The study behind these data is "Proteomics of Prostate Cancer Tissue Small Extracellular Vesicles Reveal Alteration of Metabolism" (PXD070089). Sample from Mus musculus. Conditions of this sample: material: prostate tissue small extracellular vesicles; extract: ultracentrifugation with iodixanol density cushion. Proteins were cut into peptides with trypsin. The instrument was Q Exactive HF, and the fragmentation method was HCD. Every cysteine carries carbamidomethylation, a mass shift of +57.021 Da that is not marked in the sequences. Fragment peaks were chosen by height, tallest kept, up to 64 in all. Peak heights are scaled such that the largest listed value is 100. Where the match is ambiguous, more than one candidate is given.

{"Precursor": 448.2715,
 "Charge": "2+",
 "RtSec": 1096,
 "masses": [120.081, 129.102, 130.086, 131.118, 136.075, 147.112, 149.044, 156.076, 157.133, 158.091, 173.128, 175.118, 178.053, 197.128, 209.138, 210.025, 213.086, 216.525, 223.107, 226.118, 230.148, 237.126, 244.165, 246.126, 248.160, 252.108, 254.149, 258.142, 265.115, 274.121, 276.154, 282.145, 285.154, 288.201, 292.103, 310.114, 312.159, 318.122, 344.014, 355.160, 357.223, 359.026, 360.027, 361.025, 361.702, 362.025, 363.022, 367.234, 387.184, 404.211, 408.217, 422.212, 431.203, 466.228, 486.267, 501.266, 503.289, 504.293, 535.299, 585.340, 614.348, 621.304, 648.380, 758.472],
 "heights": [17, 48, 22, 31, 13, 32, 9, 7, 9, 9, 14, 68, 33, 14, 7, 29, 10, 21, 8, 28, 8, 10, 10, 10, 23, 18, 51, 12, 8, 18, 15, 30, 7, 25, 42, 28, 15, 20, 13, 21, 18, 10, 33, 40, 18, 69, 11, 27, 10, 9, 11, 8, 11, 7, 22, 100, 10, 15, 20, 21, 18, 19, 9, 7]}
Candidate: HNLGILTK
Posterior probability: 45%
Competing matches: HNLGLLTK - 45%
These differ only by I and L, which have the same mass.
Observed mass: 894.528 Da
Fragment assignments for the leading candidate:
- 129.10: y1-H2O+
- 130.09: y1-NH3+
- 147.11: y1+
- 230.15: y2-H2O+
- 248.16: y2+
- 252.11: b2+
- 422.21: b4+
- 535.30: b5+
- 648.38: b6+
- 758.47: y7+